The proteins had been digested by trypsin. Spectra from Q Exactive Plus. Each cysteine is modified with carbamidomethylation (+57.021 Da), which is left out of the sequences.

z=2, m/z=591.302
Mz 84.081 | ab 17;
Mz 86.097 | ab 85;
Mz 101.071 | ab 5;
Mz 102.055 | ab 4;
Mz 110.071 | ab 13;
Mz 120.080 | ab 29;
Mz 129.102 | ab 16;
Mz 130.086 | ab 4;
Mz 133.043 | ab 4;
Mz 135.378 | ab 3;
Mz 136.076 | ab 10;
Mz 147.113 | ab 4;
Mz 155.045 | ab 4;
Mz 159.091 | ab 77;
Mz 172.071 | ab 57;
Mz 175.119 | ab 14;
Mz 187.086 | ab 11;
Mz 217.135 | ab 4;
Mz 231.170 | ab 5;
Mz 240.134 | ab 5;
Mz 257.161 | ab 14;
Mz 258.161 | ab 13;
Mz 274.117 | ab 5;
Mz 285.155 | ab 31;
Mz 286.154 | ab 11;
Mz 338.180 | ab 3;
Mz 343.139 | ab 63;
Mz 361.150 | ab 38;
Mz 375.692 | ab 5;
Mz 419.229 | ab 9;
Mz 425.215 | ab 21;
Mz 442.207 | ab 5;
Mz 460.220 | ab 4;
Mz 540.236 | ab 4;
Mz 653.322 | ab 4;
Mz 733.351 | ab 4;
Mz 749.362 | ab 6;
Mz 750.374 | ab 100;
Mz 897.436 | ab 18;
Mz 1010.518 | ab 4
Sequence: GNLFPLDSYR, 99%
Elemental formula: C54H80N14O16
Theoretical neutral mass: 1180.5877 Da
Share of listed intensity explained: 55%
Bonds covered: 8 of 9
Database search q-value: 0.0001
Organism: Plasmodium berghei
Observed mass: 1180.589 Da
Matched peaks:
Mz 84.081 | ab 17 | ion ?;
Mz 86.097 | ab 85 | ion imm(L/I);
Mz 101.071 | ab 5 | ion ?;
Mz 102.055 | ab 4 | ion ?;
Mz 110.071 | ab 13 | ion ?;
Mz 120.080 | ab 29 | ion imm(F);
Mz 129.102 | ab 16 | ion ?;
Mz 130.086 | ab 4 | ion ?;
Mz 133.043 | ab 4 | ion ?;
Mz 135.378 | ab 3 | ion ?;
Mz 136.076 | ab 10 | ion imm(Y);
Mz 147.113 | ab 4 | ion ?;
Mz 155.045 | ab 4 | ion b2-17;
Mz 159.091 | ab 77 | ion ?;
Mz 172.071 | ab 57 | ion b2;
Mz 175.119 | ab 14 | ion y1;
Mz 187.086 | ab 11 | ion ?;
Mz 217.135 | ab 4 | ion ?;
Mz 231.170 | ab 5 | ion ?;
Mz 240.134 | ab 5 | ion ?;
Mz 257.161 | ab 14 | ion a3;
Mz 258.161 | ab 13 | ion ?;
Mz 274.117 | ab 5 | ion ?;
Mz 285.155 | ab 31 | ion b3;
Mz 286.154 | ab 11 | ion ?;
Mz 338.180 | ab 3 | ion y2;
Mz 343.139 | ab 63 | ion ?;
Mz 361.150 | ab 38 | ion ?;
Mz 375.692 | ab 5 | ion y6^2;
Mz 419.229 | ab 9 | ion ?;
Mz 425.215 | ab 21 | ion y3;
Mz 442.207 | ab 5 | ion ?;
Mz 460.220 | ab 4 | ion ?;
Mz 540.236 | ab 4 | ion y4;
Mz 653.322 | ab 4 | ion y5;
Mz 733.351 | ab 4 | ion y6-17;
Mz 749.362 | ab 6 | ion ?;
Mz 750.374 | ab 100 | ion y6;
Mz 897.436 | ab 18 | ion y7;
Mz 1010.518 | ab 4 | ion y8